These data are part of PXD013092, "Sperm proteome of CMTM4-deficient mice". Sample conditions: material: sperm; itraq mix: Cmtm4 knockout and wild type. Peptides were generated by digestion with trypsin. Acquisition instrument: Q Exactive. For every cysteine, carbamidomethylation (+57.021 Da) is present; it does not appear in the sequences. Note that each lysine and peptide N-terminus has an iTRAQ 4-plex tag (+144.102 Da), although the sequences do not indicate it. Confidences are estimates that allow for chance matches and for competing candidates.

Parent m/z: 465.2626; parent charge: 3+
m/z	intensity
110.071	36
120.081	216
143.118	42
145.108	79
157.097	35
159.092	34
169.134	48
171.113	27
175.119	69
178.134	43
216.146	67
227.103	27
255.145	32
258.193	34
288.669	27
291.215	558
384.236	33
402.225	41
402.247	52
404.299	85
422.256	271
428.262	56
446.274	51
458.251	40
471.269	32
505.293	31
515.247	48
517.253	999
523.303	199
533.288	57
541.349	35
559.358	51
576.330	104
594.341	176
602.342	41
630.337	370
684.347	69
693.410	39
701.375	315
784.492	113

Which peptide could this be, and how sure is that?
AWDIAVATMK
Match confidence: 0.99

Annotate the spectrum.
AV-CO internal at 143.12, tag ion at 145.11, imm. W at 159.09, AV internal at 171.11, b1 at 216.15, y4-H2O²⁺ at 288.67, y1 at 291.22, b2 at 402.23, y2 at 422.26, y3-H2O at 505.29, b3 at 517.25, y3 at 523.30, y4-H2O at 576.33, y4 at 594.34, a4 at 602.34, b4 at 630.34, y5 at 693.41, b5 at 701.38

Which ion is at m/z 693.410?
That's y5 at m/z 693.410, in other words the last 5 residues (VATMK), charge 1+.

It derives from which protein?
Peptidyl-prolyl cis-trans isomerase FKBP4 (Fkbp4, P30416), residues 89 to 98.

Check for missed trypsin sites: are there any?
None were missed.

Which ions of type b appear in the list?
b1, b2, b3, b4 and b5.